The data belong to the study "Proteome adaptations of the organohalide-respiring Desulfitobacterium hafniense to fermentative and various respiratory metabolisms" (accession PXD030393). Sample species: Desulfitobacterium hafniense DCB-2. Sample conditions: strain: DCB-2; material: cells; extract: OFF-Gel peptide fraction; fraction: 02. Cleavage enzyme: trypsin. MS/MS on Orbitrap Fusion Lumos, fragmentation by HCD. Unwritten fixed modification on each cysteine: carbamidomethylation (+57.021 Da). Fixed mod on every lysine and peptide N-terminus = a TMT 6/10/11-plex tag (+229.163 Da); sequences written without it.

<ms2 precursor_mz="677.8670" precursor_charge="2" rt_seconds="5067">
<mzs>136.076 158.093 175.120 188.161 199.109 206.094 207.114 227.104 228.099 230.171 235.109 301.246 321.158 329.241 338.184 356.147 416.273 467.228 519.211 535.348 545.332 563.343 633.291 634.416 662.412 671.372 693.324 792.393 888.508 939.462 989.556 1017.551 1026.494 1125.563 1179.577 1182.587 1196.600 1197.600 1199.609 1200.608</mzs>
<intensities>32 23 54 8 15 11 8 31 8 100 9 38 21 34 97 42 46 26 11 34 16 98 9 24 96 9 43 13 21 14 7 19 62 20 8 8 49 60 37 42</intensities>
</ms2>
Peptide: VSFVPEEYR [very strong, 99%]
Chemical formula: C60[13C]4H96N13[15N]O18 | Theoretical neutral mass: 1353.7132 Da | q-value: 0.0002 | Observed mass: 1353.719 Da | Residues whose order the peaks leave open: P5-E6
Peak identities:
m/z 136.076: imm Y
m/z 158.093: y1-NH3
m/z 175.120: y1
m/z 199.109: int PE-CO
m/z 207.114: int SF-CO
m/z 227.104: int PE
m/z 230.171: intact tag
m/z 235.109: int SF
m/z 301.246: a1
m/z 321.158: y2-NH3
m/z 329.241: b1
m/z 338.184: y2
m/z 356.147: int PEE
m/z 416.273: b2
m/z 467.228: y3
m/z 519.211: int PEEY
m/z 535.348: a3
m/z 545.332: b3-H2O
m/z 563.343: b3
m/z 634.416: a4
m/z 662.412: b4
m/z 693.324: y5
m/z 792.393: y6
m/z 888.508: b6
m/z 939.462: y7
m/z 989.556: a7
m/z 1017.551: b7
m/z 1026.494: y8